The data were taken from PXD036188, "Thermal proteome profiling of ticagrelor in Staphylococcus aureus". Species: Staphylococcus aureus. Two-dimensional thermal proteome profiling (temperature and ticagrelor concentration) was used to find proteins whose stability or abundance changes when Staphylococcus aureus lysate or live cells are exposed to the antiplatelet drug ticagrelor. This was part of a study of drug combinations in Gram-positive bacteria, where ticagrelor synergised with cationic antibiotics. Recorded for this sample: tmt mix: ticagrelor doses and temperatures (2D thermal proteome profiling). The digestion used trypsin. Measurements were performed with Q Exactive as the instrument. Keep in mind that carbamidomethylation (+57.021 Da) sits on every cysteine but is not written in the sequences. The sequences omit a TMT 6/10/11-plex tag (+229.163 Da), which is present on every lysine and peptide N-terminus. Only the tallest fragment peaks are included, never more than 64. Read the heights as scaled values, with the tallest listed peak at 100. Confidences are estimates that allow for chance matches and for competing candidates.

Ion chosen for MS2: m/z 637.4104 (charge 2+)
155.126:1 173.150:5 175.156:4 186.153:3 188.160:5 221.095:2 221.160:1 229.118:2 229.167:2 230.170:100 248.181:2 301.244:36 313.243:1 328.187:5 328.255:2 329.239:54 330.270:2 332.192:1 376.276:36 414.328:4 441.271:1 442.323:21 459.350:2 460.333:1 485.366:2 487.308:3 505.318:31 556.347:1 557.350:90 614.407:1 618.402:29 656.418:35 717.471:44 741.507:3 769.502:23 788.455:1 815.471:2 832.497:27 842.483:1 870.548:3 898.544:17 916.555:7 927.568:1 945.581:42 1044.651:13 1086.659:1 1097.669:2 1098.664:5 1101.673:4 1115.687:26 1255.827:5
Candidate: VLDVIEK
Confidence: 99%
Modifications: only the fixed ones; Error: +0.3 ppm; Intensity explained: 85%; Bonds covered: 6 of 6; Measured neutral mass: 1272.806 Da
What each peak is:
229.12: int. LD
230.17: whole tag
301.24: a1
328.19: int. LDV
329.24: b1
376.28: y1
414.33: a2
441.27: int. LDVI
442.32: b2
487.31: y2-H2O
505.32: y2
557.35: b3
618.40: y3
656.42: b4
717.47: y4
741.51: a5
769.50: b5
815.47: y5-NH3
832.50: y5
870.55: a6
898.54: b6
927.57: y6-H2O
945.58: y6